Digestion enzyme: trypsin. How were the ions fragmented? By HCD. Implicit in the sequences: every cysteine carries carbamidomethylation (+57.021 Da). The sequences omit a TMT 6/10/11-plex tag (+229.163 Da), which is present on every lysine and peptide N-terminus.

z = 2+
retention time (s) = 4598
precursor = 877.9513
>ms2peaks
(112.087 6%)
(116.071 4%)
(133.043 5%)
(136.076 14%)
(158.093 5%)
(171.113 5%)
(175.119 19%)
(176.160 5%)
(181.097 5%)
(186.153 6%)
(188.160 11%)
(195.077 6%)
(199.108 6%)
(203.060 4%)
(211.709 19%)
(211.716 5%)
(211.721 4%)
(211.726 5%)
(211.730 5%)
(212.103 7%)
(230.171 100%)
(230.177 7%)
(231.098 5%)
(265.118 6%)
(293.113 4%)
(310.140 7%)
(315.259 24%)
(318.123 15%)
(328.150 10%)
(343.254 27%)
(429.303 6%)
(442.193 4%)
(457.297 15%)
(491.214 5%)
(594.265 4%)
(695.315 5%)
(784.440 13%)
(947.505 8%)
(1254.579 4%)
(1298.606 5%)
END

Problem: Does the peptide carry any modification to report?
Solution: None to report.

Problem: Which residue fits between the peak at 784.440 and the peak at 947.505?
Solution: The gap is 163.065, which matches tyrosine (Y), residue mass 163.063.

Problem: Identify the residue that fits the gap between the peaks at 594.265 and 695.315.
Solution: Gap: 101.050 | Match: threonine (T) | Residue mass: 101.048

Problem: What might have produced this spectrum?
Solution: LNPTEYLTSTACR
Certainty: 99%

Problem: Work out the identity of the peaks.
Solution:
112.087,immonium R-NH3
133.043,immonium C(cam)
136.076,immonium Y
158.093,y1-NH3
175.119,y1
230.171,tag ion
310.140,int(PTE-H2O)
315.259,a1
318.123,y2-NH3
328.150,int(PTE)
343.254,b1
429.303,a2
442.193,int(NPTE)
457.297,b2
491.214,int(PTEY)
594.265,y5
695.315,y6
784.440,b5
947.505,b6
1298.606,y11

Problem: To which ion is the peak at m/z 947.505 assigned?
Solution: m/z 947.505 is b6: the first 6 residues (LNPTEY), charge 1+.

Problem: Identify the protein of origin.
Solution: Brahma associated protein 155 kDa (mor, Q9VF03), residues 501 to 513.